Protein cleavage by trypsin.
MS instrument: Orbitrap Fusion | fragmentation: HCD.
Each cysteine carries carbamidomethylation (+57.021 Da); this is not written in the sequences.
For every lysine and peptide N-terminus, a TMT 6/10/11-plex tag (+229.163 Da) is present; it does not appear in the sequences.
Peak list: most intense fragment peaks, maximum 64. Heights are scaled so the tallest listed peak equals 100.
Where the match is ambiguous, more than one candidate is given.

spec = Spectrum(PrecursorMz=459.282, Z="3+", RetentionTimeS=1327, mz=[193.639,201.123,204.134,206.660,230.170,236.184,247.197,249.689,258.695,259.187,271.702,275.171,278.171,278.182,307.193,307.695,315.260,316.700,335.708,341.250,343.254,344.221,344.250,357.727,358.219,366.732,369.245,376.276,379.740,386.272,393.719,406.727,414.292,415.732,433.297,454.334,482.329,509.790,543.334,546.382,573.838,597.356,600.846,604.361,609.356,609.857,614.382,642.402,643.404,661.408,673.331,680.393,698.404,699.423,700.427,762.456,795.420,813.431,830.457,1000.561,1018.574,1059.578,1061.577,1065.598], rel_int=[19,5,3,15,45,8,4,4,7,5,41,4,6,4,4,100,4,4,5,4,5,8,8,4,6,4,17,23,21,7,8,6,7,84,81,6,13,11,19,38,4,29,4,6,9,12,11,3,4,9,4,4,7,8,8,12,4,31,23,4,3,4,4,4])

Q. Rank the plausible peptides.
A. RIDTDLGK, probability 99%

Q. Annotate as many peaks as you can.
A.
y1	376.276
y2	433.297
y3	546.382
y4	661.408
y5	762.456
b1	386.272
b1²⁺	193.639
b3	614.382
b3²⁺	307.695
b4²⁺	358.219
b5	830.457
b5²⁺	415.732
b7	1000.561
b2-NH3	482.329
b3-NH3	597.356
b4-NH3	698.404
b5-NH3	813.431
b5-H2O²⁺	406.727
cleaved tag	230.170

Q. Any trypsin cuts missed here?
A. Yes: after R1 (1 in all).

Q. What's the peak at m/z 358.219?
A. The peak at m/z 358.219 is assigned to b4²⁺, which represents the first 4 residues (RIDT), charge 2+.

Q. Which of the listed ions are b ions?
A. b1, b3, b4, b5 and b7.

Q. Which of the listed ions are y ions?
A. y1, y2, y3, y4 and y5.